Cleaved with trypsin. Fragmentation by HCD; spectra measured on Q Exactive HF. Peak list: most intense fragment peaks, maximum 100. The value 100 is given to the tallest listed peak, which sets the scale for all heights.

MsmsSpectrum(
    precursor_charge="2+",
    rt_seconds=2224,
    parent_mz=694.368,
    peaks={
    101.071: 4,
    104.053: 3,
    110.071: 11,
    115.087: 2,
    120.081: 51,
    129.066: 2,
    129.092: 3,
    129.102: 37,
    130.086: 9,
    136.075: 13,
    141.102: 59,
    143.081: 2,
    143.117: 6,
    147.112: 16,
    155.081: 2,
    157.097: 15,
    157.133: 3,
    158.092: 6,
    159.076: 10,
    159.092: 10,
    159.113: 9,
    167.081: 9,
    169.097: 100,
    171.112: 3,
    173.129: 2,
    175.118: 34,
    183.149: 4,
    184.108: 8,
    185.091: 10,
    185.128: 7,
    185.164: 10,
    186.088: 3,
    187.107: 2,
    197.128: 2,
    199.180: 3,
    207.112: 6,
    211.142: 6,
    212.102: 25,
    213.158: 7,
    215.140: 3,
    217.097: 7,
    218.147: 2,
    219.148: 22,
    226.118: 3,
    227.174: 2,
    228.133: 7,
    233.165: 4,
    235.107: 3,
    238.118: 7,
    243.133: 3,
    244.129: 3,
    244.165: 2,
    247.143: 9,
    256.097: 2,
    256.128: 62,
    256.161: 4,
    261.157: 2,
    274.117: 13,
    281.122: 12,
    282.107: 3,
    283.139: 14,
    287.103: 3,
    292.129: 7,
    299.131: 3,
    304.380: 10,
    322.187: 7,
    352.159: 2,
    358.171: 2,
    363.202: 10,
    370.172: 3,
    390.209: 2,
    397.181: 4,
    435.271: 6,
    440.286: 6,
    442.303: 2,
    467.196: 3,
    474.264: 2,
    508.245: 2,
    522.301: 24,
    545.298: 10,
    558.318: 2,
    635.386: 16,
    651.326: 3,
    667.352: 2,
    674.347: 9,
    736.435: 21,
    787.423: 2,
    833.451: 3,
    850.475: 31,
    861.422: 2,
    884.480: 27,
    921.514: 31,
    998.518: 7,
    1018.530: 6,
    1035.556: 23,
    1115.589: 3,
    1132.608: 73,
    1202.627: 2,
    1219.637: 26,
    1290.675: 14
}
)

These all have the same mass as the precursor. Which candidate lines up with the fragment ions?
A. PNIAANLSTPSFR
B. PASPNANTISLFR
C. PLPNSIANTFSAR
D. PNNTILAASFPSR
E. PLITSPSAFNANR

Best fit: B
Per candidate, the matched b and y ions number 4 for A, 14 for B, 3 for C, 3 for D and 3 for E.

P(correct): 99%
Assigned peaks: Imm-F (120.08), a2 (141.10), int(SP-CO) (157.10), y1-NH3 (158.09), int(AS) (159.08), int(SP-H2O) (167.08), b2 (169.10), y1 (175.12), int(PN-CO) (184.11), int(SP) (185.09), int(NA) (186.09), int(TI-H2O) (197.13), int(PN) (212.10), int(TI) (215.14), a3 (228.13), int(LF-CO) (233.17), b3-H2O (238.12), b3 (256.13), int(LF) (261.16), int(PNA) (283.14), y2 (322.19), int(ASPN) (370.17), int(PNAN) (397.18), y3 (435.27), y4 (522.30), y5 (635.39), y6 (736.44), y7-NH3 (833.45), y7 (850.48), y8 (921.51), y9-NH3 (1018.53), y9 (1035.56), y10-NH3 (1115.59), y10 (1132.61), y11 (1219.64), y12 (1290.68)